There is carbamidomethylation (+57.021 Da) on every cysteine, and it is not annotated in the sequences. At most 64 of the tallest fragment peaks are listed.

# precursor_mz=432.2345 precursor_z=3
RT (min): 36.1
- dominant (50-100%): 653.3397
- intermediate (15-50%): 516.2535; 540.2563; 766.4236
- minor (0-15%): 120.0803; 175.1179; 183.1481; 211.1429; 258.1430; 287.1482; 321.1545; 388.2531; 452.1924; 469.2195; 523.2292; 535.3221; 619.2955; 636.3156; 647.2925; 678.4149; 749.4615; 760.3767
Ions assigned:
| m/z | ion |
|---|---|
| 120.0803 | imm. F |
| 258.1430 | y_2-NH3 |
| 287.1482 | b_2-NH3 |
| 388.2531 | y_3 |
| 516.2535 | b_4 |
| 535.3221 | y_4 |
| 619.2955 | a_5 |
| 647.2925 | b_5 |
| 760.3767 | b_6 |
Shortlist:
1. FRPDMLFLQK	0.90
Mods: none | Calculated monoisotopic mass: 1293.6904 Da | Error: -6.7 ppm | Share of listed intensity explained: 17% | Protein: Uncharacterized protein (PPAR00522_LOCUS1471, A0A7S0Y7V1) | Residues: 51-60 | Residues the ladder does not order: F1-D4, L8-K10

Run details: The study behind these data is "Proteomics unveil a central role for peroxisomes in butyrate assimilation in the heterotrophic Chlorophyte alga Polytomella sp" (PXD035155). Taxonomy: Polytomella sp. SAG 198.80. Sample details: strain: SAG 198.80; material: cells; medium: HAP medium with acetate (1 gC/L); time: exponential growth phase. Enzymatic digestion was performed using trypsin. Instrument of acquisition: Q Exactive HF.